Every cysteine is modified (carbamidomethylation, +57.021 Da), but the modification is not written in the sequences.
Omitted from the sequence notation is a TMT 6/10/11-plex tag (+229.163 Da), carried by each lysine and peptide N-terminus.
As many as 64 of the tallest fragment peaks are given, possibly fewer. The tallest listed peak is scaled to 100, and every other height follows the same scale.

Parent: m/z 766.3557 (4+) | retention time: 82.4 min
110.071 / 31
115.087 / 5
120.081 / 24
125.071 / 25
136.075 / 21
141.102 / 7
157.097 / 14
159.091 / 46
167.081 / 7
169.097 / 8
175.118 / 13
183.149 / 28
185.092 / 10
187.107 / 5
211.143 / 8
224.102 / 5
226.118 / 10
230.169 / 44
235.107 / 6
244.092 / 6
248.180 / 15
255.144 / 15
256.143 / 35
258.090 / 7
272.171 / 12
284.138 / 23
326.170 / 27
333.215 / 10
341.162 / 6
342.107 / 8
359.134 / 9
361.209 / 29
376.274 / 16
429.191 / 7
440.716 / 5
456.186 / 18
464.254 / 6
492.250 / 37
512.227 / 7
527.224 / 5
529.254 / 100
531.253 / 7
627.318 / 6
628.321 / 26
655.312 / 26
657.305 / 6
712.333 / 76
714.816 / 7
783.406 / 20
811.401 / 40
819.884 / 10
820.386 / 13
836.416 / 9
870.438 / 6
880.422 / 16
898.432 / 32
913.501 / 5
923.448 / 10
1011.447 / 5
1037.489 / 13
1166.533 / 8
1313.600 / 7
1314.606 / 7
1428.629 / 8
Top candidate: MMYGVSPWGDAPIDFENSAHVPCPR (very strong)
Elemental formula: C133[13C]4H201N34[15N]O39S3
Monoisotopic mass: 3061.4088 Da
Bonds covered: 17 of 24
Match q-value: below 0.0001
Protein match: Acetyl-CoA carboxylase 1 (Acaca, Q5SWU9)
Organism: Mus musculus
Stretches of unproven order: P7-A11, P12-I13, A19-H20, P22-C23
Assignments:
m/z 529.25: y4
m/z 712.33: b4
m/z 159.09: immonium W
m/z 230.17: tag ion
m/z 811.40: b5
m/z 492.25: b2
m/z 256.14: internal PW-CO
m/z 898.43: b6
m/z 110.07: immonium H
m/z 361.21: b1
m/z 183.15: internal PI-CO
m/z 326.17: internal PID
m/z 655.31: b3
m/z 628.32: y5
m/z 120.08: immonium F
m/z 284.14: internal PW
m/z 136.08: immonium Y
m/z 783.41: a5
m/z 456.19: internal PWGD
m/z 880.42: b6-H2O
m/z 255.14: y2-NH3
m/z 157.10: internal GV
m/z 1037.49: y9
m/z 820.39: y14++ isotope
m/z 175.12: y1
m/z 272.17: y2
m/z 923.45: y8
m/z 333.22: a1
m/z 185.09: internal SP
m/z 819.88: y14++
m/z 359.13: internal WGD
m/z 836.42: y7
m/z 1428.63: y12
m/z 1166.53: y10
m/z 211.14: internal PI
m/z 169.10: internal AP
m/z 512.23: y4-NH3
m/z 258.09: internal PC
m/z 1314.61: y11 isotope
m/z 1313.60: y11
m/z 141.10: internal AP-CO
m/z 714.82: y12++
m/z 167.08: internal SP-H2O
m/z 464.25: a2
m/z 341.16: internal PWG
m/z 627.32: a3
m/z 244.09: internal EN
m/z 657.31: y11++
m/z 870.44: a6
m/z 527.22: internal PWGDA
m/z 187.11: internal VS

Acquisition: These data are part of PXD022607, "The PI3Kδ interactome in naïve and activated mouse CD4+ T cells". The sample under study is from Mus musculus. Cleavage enzyme: trypsin. Spectra were recorded on Q Exactive Plus using HCD fragmentation.